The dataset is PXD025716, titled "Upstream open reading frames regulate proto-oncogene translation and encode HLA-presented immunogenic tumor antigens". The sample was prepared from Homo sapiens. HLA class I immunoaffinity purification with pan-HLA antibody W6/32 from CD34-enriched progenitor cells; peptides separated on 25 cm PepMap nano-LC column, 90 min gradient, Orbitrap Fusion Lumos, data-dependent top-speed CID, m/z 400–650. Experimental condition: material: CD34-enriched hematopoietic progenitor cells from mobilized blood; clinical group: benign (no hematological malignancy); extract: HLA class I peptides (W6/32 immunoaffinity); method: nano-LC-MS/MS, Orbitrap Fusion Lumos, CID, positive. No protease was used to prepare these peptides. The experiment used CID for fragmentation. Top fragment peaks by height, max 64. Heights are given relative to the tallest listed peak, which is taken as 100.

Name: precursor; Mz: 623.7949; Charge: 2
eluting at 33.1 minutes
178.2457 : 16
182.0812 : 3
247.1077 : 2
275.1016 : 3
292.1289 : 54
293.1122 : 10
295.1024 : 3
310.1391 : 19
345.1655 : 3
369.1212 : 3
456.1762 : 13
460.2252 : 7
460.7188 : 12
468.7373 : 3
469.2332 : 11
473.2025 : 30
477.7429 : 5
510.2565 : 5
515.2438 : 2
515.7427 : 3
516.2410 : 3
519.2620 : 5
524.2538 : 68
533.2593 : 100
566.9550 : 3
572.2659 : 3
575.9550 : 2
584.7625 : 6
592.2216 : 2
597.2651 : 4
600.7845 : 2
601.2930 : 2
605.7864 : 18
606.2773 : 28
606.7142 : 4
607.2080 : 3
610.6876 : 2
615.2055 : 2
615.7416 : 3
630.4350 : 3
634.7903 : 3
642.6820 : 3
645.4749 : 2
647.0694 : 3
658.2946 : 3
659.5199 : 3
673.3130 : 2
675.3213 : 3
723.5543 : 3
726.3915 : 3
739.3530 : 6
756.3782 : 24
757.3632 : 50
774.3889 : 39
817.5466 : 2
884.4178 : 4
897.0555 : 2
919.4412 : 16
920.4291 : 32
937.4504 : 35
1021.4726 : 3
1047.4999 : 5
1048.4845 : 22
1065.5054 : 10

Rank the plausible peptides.
1. QPHPNTVYQY, very strong

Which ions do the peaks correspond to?
182.0812 y1+ +Y, 310.1391 y2+ +Q, 473.2025 y3+ +Y, 572.2659 y4+ +V, 673.3130 y5+ +T, 884.4178 y7+ +PN, 1021.4726 y8+ +H, 460.2252 b4+, 675.3213 b6+ +NT, 774.3889 b7+ +V, 937.4504 b8+ +Y, 469.2332 b8++, 1065.5054 b9+ +Q, 533.2593 b9++, 292.1289 y2-H2O+, 293.1122 y2-NH3+, 456.1762 y3-NH3+, 345.1655 b3-H2O+, 658.2946 b6-NH3+, 756.3782 b7-H2O+, 757.3632 b7-NH3+, 919.4412 b8-H2O+, 920.4291 b8-NH3+, 460.7188 b8-NH3++, 1047.4999 b9-H2O+, 1048.4845 b9-NH3+, 524.2538 b9-H2O++